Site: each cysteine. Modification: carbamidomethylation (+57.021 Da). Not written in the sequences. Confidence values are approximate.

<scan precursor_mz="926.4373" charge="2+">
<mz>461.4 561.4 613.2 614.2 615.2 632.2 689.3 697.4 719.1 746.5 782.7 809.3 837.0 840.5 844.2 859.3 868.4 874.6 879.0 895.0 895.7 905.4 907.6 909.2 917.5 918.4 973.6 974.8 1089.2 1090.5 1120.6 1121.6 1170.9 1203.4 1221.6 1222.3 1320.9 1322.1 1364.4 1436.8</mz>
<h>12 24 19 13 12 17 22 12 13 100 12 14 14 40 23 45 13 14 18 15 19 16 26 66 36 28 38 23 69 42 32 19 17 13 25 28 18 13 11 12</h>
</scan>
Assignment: QCQDVTFNIGGATGEVR
How sure: secure
Other candidates: -
Calculated mass: 1850.8581 Da | Explained intensity: 43% | Protein match: Uncharacterized protein (M408DRAFT_326706, A0A0C3BNK9) | Location: 28-44 | Protein's organism: Serendipita vermifera | Neutral mass: 1850.860 Da
Identified fragments: y5 at 561.4, b5-H2O at 613.2, y6 at 632.2, y7 at 689.3, y8 at 746.5, y15++ at 782.7, y9 at 859.3, p-H2O++ at 917.5, y10 at 973.6, y10 M+1 at 974.8, y11 at 1120.6, y11 M+1 at 1121.6, y12 at 1221.6, y13 at 1320.9

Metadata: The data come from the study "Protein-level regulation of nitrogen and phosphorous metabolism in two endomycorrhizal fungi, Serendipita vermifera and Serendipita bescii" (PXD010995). Taxonomy: Serendipita vermifera MAFF 305830. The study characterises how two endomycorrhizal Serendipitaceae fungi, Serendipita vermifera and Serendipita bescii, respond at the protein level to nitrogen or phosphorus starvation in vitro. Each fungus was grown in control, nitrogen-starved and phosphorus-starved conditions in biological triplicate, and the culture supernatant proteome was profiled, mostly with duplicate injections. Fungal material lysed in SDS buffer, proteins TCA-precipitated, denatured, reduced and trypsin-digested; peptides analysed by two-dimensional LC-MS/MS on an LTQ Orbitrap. enzyme=trypsin. The fragment scans are low resolution (about ±0.5 m/z).